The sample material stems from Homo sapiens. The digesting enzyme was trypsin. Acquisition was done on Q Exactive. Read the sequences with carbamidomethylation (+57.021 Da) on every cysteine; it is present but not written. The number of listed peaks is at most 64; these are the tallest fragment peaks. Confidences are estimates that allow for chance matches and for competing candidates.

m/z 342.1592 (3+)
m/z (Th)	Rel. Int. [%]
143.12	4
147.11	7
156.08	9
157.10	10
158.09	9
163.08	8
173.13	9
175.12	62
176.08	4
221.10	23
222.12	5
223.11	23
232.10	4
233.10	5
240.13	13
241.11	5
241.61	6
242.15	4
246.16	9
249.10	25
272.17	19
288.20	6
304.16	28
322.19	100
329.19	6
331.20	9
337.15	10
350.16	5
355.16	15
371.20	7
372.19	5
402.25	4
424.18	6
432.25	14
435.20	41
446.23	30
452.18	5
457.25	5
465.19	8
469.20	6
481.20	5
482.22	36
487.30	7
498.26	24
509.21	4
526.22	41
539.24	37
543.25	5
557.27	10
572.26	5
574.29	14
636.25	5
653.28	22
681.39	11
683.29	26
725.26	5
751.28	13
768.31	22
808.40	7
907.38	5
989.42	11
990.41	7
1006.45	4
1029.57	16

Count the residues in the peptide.
The peptide has 8 residues.

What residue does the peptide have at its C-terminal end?
The residue is arginine (R).

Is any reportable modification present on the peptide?
Nope.

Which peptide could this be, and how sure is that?
1. QKDNGCFR (firm, 99%)

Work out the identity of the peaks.
175.12 -> y1, 322.19 -> y2, 482.22 -> y3, 241.61 -> y3^2, 539.24 -> y4, 653.28 -> y5, 768.31 -> y6, 543.25 -> b5, 158.09 -> y1-NH3, 465.19 -> y3-NH3, 233.10 -> y3-NH3^2, 636.25 -> y5-NH3, 751.28 -> y6-NH3, 240.13 -> b2-NH3, 355.16 -> b3-NH3, 469.20 -> b4-NH3, 526.22 -> b5-NH3

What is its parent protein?
Pregnancy zone protein (PZP, P20742), residues 1080 to 1087 (shared; other genes: 1).

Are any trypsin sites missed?
1 left uncut: after K2.